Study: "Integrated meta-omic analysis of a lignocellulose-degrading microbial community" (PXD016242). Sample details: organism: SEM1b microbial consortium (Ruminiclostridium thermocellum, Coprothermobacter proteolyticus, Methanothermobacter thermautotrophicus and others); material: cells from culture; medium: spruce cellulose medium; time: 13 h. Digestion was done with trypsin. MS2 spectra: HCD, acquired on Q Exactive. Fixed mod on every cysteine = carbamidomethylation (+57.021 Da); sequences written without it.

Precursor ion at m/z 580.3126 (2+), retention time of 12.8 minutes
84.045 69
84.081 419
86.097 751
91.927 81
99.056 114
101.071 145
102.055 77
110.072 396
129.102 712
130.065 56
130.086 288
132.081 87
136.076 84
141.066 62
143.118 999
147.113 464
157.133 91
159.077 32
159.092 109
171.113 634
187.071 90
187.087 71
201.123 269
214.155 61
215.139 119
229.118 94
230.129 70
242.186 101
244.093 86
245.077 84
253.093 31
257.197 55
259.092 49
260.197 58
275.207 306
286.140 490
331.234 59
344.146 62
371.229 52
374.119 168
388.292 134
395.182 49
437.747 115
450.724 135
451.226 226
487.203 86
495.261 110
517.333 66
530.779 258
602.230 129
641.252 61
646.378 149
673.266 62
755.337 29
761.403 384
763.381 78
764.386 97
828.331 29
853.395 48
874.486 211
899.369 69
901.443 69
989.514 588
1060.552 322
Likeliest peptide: VADLDEEIKK (prob. 0.99)
Elemental formula: C50H86N12O19
Calculated monoisotopic mass: 1158.6132 Da
Mass error: -2.2 ppm
Matched intensity: 75%
Cleavages seen: 9 of 9
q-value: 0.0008
Measured neutral mass: 1158.611 Da
Order taken from the database: none
Peak annotations:
84.045 69 Imm-E-H2O
84.081 419 Imm-K-NH3
86.097 751 Imm-L/I
91.927 81 unassigned
99.056 114 unassigned
101.071 145 unassigned
102.055 77 Imm-E
110.072 396 unassigned
129.102 712 y1-H2O
130.065 56 unassigned
130.086 288 y1-NH3
132.081 87 unassigned
136.076 84 unassigned
141.066 62 unassigned
143.118 999 a2
147.113 464 y1
157.133 91 unassigned
159.077 32 AD-CO internal
159.092 109 unassigned
171.113 634 b2
187.071 90 AD internal
187.087 71 unassigned
201.123 269 DL-CO internal
214.155 61 unassigned
215.139 119 unassigned
229.118 94 DL internal
230.129 70 unassigned
242.186 101 IK internal
244.093 86 unassigned
245.077 84 DE internal
253.093 31 unassigned
257.197 55 y2-H2O
259.092 49 EE internal
260.197 58 unassigned
275.207 306 y2
286.140 490 b3
331.234 59 unassigned
344.146 62 DLD internal
371.229 52 EIK internal
374.119 168 DEE internal
388.292 134 y3
395.182 49 unassigned
437.747 115 y7^2
450.724 135 unassigned
451.226 226 unassigned
487.203 86 LDEE internal
495.261 110 y8^2
517.333 66 y4
530.779 258 y9^2
602.230 129 unassigned
641.252 61 unassigned
646.378 149 y5
673.266 62 unassigned
755.337 29 unassigned
761.403 384 y6
763.381 78 unassigned
764.386 97 unassigned
828.331 29 unassigned
853.395 48 unassigned
874.486 211 y7
899.369 69 unassigned
901.443 69 unassigned
989.514 588 y8
1060.552 322 y9